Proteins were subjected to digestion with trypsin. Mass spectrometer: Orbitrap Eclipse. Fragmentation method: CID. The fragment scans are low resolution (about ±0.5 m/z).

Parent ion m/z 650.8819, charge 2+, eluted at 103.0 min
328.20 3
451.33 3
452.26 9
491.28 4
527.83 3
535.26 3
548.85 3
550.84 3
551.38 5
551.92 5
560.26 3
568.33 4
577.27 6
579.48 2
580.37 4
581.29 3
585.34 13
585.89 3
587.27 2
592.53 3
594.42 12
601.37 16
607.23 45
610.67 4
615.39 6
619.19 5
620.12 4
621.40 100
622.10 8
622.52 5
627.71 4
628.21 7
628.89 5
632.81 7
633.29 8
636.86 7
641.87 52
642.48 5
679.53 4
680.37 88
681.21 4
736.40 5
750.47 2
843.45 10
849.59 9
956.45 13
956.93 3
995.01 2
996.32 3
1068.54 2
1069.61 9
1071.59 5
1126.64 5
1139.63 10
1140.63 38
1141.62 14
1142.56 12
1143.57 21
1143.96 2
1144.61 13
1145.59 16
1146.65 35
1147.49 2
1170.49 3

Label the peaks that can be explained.
328.20 -> y_3-17 | 452.26 -> b_1 | 621.40 -> y_5 | 641.87 -> precursor-18(2+) | 680.37 -> b_3 | 681.21 -> b_3 M+1 | 736.40 -> y_6 | 843.45 -> b_4 | 849.59 -> y_7 | 956.45 -> b_5 | 1069.61 -> b_6 | 1126.64 -> b_7

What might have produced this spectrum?
[TMTpro]-FLDYLLGR
Confidence: 99%
Close rivals: -

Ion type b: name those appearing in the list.
b1, b3, b4, b5, b6 and b7.